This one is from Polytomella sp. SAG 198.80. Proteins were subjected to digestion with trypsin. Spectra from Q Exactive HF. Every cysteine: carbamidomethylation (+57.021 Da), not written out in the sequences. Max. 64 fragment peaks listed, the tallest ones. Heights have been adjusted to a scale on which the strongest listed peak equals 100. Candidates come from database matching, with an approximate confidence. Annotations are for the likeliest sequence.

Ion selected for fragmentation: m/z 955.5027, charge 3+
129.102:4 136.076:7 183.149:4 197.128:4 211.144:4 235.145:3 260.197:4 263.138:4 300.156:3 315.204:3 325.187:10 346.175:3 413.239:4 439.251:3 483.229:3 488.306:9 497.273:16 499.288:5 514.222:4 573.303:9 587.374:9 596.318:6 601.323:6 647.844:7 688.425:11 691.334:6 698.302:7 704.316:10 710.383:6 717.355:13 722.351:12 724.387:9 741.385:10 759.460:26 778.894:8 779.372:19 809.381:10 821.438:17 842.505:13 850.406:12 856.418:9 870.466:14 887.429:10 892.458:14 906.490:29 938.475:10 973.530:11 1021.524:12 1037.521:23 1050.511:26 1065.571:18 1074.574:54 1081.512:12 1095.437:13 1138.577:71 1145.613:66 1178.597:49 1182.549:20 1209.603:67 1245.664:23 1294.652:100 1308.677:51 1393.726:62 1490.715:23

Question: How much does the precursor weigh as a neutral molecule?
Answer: 2863.486 Da, where the mass equals 3 times (m/z − 1.00728).

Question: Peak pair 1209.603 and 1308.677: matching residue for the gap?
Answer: The separation is 99.074, consistent with valine (V) at residue mass 99.068.

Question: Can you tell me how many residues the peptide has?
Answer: Residues: 27.

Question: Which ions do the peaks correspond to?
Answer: 260.197 is y(2), 488.306 is y(4), 587.374 is y(5), 688.425 is y(6), 759.460 is y(7), 906.490 is y(8), 1037.521 is y(9), 1138.577 is y(10), 1209.603 is y(11), 1308.677 is y(12), 497.273 is b(5), 821.438 is b(8), 1065.571 is b(10), 647.844 is b(13)^2+, 1393.726 is b(14), 778.894 is b(15)^2+, 129.102 is y(1)-H2O, 973.530 is y(9)-CH4SO, 1074.574 is y(10)-CH4SO, 1145.613 is y(11)-CH4SO, 596.318 is y(11)-H2O^2+, 1294.652 is b(25)-NH3^2+, 183.149 is internal-PI-CO, 197.128 is internal-PV, 211.144 is internal-PI, 235.145 is internal-VY-CO, 263.138 is internal-VY, 325.187 is internal-PIN, 346.175 is internal-PFT, 573.303 is internal-PFTAGV, 136.076 is imm Y

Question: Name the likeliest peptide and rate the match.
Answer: GDKPVPINPFTAGVYVATMM[Oxidation]ATVEVLK, high, 98%